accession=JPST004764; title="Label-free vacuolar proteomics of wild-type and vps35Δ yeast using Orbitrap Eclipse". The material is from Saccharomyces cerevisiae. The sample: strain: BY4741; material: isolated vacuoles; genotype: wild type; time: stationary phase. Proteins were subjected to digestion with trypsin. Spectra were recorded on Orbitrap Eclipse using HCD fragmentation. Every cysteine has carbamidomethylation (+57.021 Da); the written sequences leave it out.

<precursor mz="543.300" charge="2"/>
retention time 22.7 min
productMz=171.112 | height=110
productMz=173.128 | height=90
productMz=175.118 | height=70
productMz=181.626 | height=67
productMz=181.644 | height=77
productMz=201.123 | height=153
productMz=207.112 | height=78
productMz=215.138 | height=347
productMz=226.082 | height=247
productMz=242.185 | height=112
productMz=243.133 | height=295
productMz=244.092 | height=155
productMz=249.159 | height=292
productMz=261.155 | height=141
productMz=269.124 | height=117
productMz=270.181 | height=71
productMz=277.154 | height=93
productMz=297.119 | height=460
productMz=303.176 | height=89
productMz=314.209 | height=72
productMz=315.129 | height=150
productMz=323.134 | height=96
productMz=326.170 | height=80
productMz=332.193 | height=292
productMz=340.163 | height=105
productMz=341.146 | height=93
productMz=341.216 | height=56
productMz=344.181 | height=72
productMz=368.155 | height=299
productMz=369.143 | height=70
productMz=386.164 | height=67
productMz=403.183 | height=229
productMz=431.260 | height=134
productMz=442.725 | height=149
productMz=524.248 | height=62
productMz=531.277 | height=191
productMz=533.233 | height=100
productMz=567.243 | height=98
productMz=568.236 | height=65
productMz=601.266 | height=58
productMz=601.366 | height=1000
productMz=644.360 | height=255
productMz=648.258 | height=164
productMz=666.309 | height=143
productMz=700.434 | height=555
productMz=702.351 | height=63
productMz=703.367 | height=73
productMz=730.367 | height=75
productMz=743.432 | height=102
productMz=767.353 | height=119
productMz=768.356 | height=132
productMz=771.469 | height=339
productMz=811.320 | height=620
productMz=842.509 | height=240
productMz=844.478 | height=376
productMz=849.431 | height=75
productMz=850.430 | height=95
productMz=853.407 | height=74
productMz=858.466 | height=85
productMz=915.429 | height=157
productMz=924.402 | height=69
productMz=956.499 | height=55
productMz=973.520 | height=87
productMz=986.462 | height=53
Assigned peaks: 226.082 (b2-H2O); 244.092 (b2); 261.155 (y3); 270.181 (int VGL); 297.119 (b3-H2O); 315.129 (b3); 332.193 (y4); 341.216 (int AVGL); 368.155 (b4-H2O); 369.143 (b4-NH3); 386.164 (b4); 431.260 (y5); 524.248 (b6-H2O); 601.366 (y7); 700.434 (y8); 771.469 (y9); 842.509 (y10)
Sequence: ENAAVGLVAGGK
Reliability: 0.99
Mods: none
Calculated monoisotopic mass: 1084.5877 Da
Matched intensity: 41%
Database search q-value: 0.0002
From protein: Sterol 24-C-methyltransferase ERG6 (ERG6, P25087)
Protein positions: 342-353
Measured neutral mass: 1084.585 Da
Residues whose order the peaks leave open: E1-N2, G6-L7, G10-K12